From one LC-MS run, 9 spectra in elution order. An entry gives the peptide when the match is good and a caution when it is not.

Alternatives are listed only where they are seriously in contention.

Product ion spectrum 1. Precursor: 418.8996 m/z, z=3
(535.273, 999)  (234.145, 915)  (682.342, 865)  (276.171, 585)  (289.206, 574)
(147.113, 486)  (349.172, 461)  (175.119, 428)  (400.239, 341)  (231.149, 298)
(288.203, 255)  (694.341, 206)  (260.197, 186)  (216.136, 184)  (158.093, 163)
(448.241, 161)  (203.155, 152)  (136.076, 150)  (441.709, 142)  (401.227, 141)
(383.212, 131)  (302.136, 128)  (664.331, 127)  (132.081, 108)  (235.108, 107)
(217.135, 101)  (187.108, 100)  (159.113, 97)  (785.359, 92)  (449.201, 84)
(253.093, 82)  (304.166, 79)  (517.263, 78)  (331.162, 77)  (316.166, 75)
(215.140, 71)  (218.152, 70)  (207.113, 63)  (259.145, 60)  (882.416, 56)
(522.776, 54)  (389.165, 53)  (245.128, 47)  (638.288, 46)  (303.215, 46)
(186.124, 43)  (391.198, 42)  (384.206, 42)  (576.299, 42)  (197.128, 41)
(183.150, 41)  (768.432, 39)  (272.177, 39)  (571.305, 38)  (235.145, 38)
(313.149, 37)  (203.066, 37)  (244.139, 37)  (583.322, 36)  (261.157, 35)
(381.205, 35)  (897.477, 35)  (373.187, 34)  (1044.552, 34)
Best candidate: LPFEK[Carbamidomethyl]AHDIK (confidence 35%) or anything else (confidence 65%)
Peak labels:
147.11  y1
183.15  a2
260.20  y2
381.21  y9(3+)
522.78  y8(2+)
571.31  y9(2+)
583.32  y5
768.43  y6
897.48  y7
1044.55  y8

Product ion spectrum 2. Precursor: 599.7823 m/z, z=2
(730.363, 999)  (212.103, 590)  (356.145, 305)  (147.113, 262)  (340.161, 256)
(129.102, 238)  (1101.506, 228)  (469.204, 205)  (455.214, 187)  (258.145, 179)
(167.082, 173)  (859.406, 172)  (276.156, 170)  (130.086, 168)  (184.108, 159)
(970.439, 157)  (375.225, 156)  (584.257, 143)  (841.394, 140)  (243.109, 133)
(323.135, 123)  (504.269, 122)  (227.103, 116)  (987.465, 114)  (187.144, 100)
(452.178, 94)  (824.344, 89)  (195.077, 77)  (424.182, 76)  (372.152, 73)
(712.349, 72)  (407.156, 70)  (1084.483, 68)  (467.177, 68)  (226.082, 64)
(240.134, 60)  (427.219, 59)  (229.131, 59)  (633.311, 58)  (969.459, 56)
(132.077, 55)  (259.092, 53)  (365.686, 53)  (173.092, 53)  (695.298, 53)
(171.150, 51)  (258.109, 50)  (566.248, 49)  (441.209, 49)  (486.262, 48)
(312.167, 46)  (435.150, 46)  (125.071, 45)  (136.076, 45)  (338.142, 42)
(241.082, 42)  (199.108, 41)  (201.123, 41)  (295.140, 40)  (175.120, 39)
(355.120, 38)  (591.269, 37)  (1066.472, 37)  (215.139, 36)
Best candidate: PNQEPEEVEK (confidence 99%)
Formula: C50H79N13O21; Precursor error: -1.1 ppm
Peak labels:
129.10  y1-H2O
130.09  y1-NH3
147.11  y1
184.11  a2
195.08  b2-NH3
199.11  EP-CO internal
212.10  b2
227.10  EP internal
241.08  EE-H2O internal
243.11  NQ internal
258.11  QE internal
258.15  y2-H2O
259.09  EE internal
276.16  y2
312.17  a3
323.14  b3-NH3
340.16  b3
356.15  EPE internal
365.69  y6(2+)
372.15  NQE internal
375.23  y3
441.21  a4
452.18  b4-NH3
455.21  PEEV internal
469.20  b4
504.27  y4
584.26  PEEVE internal
591.27  precursor-NH3(2+)
633.31  y5
695.30  b6
712.35  y6-H2O
730.36  y6
824.34  b7
841.39  y7-H2O
859.41  y7
969.46  y8-H2O
970.44  y8-NH3
987.47  y8
1084.48  y9-NH3
1101.51  y9

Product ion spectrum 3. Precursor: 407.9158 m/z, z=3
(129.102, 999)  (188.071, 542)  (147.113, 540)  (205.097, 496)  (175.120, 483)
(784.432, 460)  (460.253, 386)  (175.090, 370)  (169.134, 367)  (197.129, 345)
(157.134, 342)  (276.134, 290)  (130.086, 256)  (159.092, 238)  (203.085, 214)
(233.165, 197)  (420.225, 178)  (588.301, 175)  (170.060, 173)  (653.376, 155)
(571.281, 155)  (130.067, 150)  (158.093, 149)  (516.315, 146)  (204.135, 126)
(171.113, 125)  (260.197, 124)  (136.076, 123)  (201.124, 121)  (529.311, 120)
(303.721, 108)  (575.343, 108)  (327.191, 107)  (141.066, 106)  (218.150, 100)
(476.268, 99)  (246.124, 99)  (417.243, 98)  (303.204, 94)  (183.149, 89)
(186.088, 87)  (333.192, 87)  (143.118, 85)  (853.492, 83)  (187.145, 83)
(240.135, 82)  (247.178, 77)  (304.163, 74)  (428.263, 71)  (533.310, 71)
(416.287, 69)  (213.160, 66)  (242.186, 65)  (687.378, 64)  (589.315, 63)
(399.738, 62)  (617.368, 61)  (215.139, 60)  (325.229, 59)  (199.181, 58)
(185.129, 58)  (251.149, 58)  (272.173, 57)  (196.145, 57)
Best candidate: [Delta:H(2)C(2)]-LGLKPVQGVER (confidence 85%) or anything else (confidence 15%)
Precursor error: +1.2 ppm
Peak labels:
158.09  y1-NH3
169.13  a2
175.12  y1
197.13  b2
304.16  y2
460.25  y4
533.31  y10-NH3(2+)
571.28  y5-NH3
687.38  y6
784.43  y7

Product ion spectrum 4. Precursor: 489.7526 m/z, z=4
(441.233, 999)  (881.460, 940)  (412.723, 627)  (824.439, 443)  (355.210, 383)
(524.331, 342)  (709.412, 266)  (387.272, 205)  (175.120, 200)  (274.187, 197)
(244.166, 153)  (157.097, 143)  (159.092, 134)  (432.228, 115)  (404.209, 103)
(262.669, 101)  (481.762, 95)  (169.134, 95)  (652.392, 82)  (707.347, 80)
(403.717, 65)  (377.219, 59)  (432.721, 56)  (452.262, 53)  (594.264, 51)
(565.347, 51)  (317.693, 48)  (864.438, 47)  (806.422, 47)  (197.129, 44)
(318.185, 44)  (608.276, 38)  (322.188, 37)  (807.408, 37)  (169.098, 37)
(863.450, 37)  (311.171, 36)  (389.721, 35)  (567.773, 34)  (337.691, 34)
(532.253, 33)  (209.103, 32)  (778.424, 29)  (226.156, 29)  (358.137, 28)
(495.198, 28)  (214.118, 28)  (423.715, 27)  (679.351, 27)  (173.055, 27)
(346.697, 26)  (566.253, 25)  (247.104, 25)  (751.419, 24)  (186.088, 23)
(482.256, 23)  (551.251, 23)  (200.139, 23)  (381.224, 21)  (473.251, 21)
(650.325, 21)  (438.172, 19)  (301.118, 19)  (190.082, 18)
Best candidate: APVNLYHSHDAWLAHPK (confidence 90%)
Formula: C91H130N26O23; Precursor error: +0.6 ppm
Peak labels:
159.09  immonium W
169.10  b2
226.16  y2-H2O
244.17  y2
381.22  y3
432.72  b8-H2O(2+)
452.26  y4
565.35  y5
567.77  b10(2+)
751.42  y6
864.44  b8-H2O

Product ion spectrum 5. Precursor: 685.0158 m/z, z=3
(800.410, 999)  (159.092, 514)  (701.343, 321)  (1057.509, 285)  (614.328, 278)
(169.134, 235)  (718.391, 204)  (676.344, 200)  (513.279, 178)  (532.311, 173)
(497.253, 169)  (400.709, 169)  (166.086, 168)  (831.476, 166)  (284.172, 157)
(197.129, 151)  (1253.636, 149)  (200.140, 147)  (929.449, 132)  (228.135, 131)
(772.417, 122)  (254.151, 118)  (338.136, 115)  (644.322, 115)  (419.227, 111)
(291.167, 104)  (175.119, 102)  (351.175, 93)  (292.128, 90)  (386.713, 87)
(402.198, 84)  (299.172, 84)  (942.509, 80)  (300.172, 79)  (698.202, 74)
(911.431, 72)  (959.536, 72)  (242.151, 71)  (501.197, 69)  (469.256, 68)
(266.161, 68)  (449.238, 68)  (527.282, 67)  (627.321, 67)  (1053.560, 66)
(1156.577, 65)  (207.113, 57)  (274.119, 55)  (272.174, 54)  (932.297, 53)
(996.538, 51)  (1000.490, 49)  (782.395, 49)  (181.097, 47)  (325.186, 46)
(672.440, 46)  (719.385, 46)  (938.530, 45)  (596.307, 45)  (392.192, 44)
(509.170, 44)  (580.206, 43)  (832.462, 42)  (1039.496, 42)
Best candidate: [Delta:H(2)C(2)]-VAYHFGVPVGAEWTGTAHK (confidence 90%)
Precursor error: +1.9 ppm
Peak labels:
159.09  immonium W
169.13  a2
197.13  b2
228.14  VGA internal
254.15  GVP internal
266.16  y2-H2O
284.17  y2
325.19  PVGA internal
351.18  b6(2+)
392.19  y7-NH3(2+)
400.71  b7(2+)
449.24  b8(2+)
469.26  a4
497.25  b4
513.28  y5
527.28  b10(2+)
614.33  y6
627.32  b12(2+)
644.32  b5
701.34  b6
772.42  a7
782.40  b7-H2O
800.41  b7
911.43  y8-H2O
929.45  y8
996.54  b9
1000.49  y9
1039.50  y10-H2O
1053.56  b10
1057.51  y10
1156.58  y11
1253.64  b12

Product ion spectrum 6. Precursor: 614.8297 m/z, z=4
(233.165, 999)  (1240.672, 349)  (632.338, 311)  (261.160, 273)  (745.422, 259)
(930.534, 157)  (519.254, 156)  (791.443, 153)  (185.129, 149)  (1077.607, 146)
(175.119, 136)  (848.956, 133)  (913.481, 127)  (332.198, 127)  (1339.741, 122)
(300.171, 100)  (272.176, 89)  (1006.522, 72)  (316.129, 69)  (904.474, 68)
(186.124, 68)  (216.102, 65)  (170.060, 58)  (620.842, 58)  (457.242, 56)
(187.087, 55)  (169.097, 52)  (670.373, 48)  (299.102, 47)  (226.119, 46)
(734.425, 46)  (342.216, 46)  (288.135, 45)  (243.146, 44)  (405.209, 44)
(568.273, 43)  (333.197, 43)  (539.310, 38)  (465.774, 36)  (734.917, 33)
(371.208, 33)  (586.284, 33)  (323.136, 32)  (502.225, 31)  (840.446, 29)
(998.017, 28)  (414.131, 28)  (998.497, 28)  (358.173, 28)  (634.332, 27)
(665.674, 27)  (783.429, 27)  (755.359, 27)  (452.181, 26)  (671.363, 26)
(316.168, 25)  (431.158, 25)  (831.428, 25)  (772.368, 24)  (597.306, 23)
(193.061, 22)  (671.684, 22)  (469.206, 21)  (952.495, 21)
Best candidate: FIALWENNKVYFK[Carboxymethyl]ILNTER (confidence 40%) or FIALWENNK[Carboxymethyl]VYFKILNTER (confidence 30%) or anything else (confidence 30%)
Peak labels under the best match:
175.12  y1
185.13  IA internal
233.17  a2
243.15  b2-H2O
261.16  b2
272.18  LW-CO internal
288.14  WE-CO internal
300.17  LW internal
316.13  WE internal
332.20  b3
342.22  NKV internal
371.21  ALW internal
405.21  y3
502.23  y4-NH3
519.25  y4
632.34  y5
734.92  y11(2+)
745.42  y6
783.43  y12-NH3(2+)
840.45  y13-NH3(2+)
848.96  y13(2+)
904.47  b14-NH3(2+)
913.48  y14(2+)
998.02  y15-NH3(2+)
1006.52  y15(2+)

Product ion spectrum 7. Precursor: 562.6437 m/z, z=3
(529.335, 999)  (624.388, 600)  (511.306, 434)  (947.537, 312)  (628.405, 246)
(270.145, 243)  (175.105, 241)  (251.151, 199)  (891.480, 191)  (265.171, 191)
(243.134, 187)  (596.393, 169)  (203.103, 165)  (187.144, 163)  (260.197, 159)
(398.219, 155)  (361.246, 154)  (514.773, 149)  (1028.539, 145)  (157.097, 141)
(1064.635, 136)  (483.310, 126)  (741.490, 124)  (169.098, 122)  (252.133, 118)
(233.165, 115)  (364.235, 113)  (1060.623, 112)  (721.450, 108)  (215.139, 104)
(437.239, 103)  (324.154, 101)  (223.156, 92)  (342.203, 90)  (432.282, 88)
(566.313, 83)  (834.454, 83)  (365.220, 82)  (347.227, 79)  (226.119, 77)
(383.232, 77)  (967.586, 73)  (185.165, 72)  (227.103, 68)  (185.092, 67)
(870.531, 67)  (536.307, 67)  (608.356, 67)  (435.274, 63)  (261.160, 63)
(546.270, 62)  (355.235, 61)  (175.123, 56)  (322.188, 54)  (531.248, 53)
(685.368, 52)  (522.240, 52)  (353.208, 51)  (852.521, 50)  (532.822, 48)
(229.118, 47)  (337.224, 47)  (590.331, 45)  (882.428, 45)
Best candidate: TTIEVIHGLMAQMIK at M+1 (confidence 90%)
Formula: C74H129N19O21S2
Peak labels:
175.11  a2
185.09  b2-H2O
203.10  b2
260.20  y2
514.77  y9(2+)
590.33  y5
685.37  y12(2+)
834.45  y7
891.48  y8
1028.54  y9

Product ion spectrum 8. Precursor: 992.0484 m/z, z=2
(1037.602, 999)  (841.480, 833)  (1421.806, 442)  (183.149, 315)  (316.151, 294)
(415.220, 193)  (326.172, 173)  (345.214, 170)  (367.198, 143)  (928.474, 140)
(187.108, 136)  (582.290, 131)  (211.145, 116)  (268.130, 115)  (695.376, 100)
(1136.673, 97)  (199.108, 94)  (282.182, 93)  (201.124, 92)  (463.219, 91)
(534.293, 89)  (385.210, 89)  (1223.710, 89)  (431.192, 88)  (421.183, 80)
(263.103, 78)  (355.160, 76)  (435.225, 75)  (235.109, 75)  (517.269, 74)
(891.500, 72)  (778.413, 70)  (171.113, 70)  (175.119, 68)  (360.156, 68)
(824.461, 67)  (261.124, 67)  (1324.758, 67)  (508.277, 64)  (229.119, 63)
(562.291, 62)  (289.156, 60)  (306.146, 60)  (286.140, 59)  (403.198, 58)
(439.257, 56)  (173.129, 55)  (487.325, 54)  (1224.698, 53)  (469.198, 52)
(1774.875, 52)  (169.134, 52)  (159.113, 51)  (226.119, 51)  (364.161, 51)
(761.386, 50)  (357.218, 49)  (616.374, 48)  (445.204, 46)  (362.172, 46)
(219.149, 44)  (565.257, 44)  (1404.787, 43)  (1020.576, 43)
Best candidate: VSLDFPTSVPVPQENLIK (confidence 99%)
Formula: C91H147N21O28; Precursor error: +4.9 ppm
Peak labels:
159.11  a2
171.11  PT-CO internal
173.13  SL-CO internal
187.11  b2
199.11  PT internal
201.12  SL internal
226.12  PQ internal
229.12  LD internal
235.11  DF-CO internal
263.10  DF internal
268.13  PTS-H2O internal
282.18  b3-H2O
286.14  PTS internal
316.15  SLD internal
355.16  PQE internal
360.16  DFP internal
385.21  PTSV internal
415.22  b4
463.22  SLDF internal
487.33  y4
534.29  a5
562.29  b5
582.29  PQENL internal
616.37  y5
695.38  PQENLI internal
824.46  y7-NH3
841.48  y7
928.47  b9-H2O
1020.58  y9-NH3
1037.60  y9
1136.67  y10
1223.71  y11
1324.76  y12
1404.79  y13-NH3
1421.81  y13

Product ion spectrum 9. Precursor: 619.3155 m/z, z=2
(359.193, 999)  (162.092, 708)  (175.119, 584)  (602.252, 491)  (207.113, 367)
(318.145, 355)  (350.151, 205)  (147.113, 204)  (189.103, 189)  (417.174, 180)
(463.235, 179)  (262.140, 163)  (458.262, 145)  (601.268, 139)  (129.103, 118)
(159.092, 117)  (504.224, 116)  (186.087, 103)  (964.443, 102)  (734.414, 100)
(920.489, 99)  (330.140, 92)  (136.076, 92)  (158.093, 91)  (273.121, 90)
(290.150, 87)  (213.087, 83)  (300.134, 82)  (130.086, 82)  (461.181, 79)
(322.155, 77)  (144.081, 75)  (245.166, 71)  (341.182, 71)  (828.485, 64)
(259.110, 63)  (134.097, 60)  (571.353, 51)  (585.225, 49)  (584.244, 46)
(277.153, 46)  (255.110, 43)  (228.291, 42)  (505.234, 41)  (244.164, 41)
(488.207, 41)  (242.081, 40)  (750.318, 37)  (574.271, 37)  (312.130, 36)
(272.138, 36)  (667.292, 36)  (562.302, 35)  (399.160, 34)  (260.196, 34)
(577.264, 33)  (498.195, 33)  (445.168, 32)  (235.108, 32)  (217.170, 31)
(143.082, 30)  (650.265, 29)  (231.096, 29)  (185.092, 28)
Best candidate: [Acetyl]-FQWYLVPDK (confidence 85%) or anything else (confidence 15%)
Formula: C62H84N12O15; Precursor error: -1.2 ppm
Peak labels:
129.10  y1-H2O
130.09  y1-NH3
136.08  immonium Y
147.11  y1
159.09  immonium W
162.09  a1
185.09  PD-CO internal
213.09  PD internal
262.14  y2
277.15  YL internal
290.15  a2
300.13  b2-H2O
318.15  b2
322.16  WY-CO internal
341.18  y3-H2O
350.15  WY internal
359.19  y3
458.26  y4
463.24  WYL internal
504.22  b3
562.30  WYLV internal
650.27  b4-NH3
667.29  b4
734.41  y6
920.49  y7

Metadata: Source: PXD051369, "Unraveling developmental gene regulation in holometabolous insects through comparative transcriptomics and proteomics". Sample source (organism): Bombyx mori. The sample: material: whole animal; time: egg, freshly laid (white); stage: egg. Proteolysis was carried out with trypsin. The mass spectrometer used was Orbitrap Exploris 480, with HCD as the fragmentation method.